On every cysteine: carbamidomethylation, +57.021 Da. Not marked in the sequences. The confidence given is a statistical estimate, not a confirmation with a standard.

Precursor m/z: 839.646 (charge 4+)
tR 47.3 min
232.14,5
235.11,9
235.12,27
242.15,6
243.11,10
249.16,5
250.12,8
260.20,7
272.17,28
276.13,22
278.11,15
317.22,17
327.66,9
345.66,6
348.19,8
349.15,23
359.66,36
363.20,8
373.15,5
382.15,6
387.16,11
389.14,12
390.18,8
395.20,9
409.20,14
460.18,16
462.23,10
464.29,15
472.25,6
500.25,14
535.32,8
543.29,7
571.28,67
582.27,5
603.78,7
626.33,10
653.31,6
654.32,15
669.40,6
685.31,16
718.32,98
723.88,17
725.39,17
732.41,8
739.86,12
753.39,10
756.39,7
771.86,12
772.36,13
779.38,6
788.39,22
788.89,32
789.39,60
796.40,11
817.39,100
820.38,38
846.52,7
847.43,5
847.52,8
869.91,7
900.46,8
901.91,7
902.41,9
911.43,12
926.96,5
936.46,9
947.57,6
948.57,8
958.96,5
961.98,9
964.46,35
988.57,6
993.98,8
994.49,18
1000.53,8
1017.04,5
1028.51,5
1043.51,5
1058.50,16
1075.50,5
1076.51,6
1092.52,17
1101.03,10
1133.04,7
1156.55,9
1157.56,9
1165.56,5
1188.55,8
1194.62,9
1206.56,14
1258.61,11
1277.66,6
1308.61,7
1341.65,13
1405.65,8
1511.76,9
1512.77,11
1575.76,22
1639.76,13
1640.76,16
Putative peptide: DRDIAM(ox)VFQNYALYPHM(ox)TVYDNMAFGLK
Est. probability: 0.75
Other possibilities: DRDIAM(ox)VFQNYALYPHMTVYDNM(ox)AFGLK (0.20)
The peaks do not settle the modification site.
Protein: Carbohydrate ABC transporter ATP-binding protein, CUT1 family (SAMN05660923_02794, A0A1H3E164); Location: 75-102; Taxon: Tepidimicrobium xylanilyticum
Peak annotations under the best match:
m/z 260.20: y2
m/z 317.22: y3
m/z 464.29: y4
m/z 535.32: y5
m/z 1058.50: y9
m/z 1157.56: y10
m/z 1258.61: y11
m/z 1405.65: y12
m/z 771.86: y13++
m/z 1639.76: y14
m/z 820.38: y14++
m/z 901.91: y15++
m/z 993.98: y17++
m/z 1075.50: y18++
m/z 387.16: b3
m/z 500.25: b4
m/z 571.28: b5
m/z 718.32: b6
m/z 359.66: b6++
m/z 817.39: b7
m/z 409.20: b7++
m/z 964.46: b8
m/z 1092.52: b9
m/z 1206.56: b10
m/z 603.78: b10++
m/z 685.31: b11++
m/z 1341.65: y12-CH4SO
m/z 739.86: y13-CH4SO++
m/z 1575.76: y14-CH4SO
m/z 788.39: y14-CH4SO++
m/z 869.91: y15-CH4SO++
m/z 961.98: y17-CH4SO++
m/z 1043.51: y18-CH4SO++
m/z 654.32: b6-CH4SO
m/z 753.39: b7-CH4SO
m/z 900.46: b8-CH4SO
m/z 1028.51: b9-CH4SO
m/z 1188.55: b10-H2O
m/z 472.25: a4
m/z 543.29: a5
m/z 789.39: a7
m/z 936.46: a8
m/z 235.11: internal-YA
m/z 235.12: internal-PH
m/z 243.11: internal-QN
m/z 250.12: internal-NY-CO
m/z 276.13: internal-FQ
m/z 278.11: internal-NY
m/z 348.19: internal-YAL
m/z 349.15: internal-NYA
m/z 382.15: internal-PHM(ox)
m/z 390.18: internal-FQN
m/z 462.23: internal-NYAL
m/z 582.27: internal-PHM(ox)TV
m/z 772.36: y13++ M+1
m/z 788.89: y14-CH4SO++ M+1
m/z 902.41: y15++ M+1
m/z 994.49: y17++ M+1
m/z 1640.76: y14 M+1

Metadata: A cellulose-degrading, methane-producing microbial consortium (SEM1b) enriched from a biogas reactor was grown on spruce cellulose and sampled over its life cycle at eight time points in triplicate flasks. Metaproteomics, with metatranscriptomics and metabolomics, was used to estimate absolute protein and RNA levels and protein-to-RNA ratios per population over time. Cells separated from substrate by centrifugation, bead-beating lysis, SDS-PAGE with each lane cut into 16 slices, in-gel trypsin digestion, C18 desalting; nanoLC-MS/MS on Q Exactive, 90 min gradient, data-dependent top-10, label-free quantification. Conditions of this sample: organism: SEM1b microbial consortium (Ruminiclostridium thermocellum, Coprothermobacter proteolyticus, Methanothermobacter thermautotrophicus and others); material: cells from culture; medium: spruce cellulose medium; time: 13 h. The digesting enzyme was trypsin. Fragment spectra were generated by HCD and measured on Q Exactive.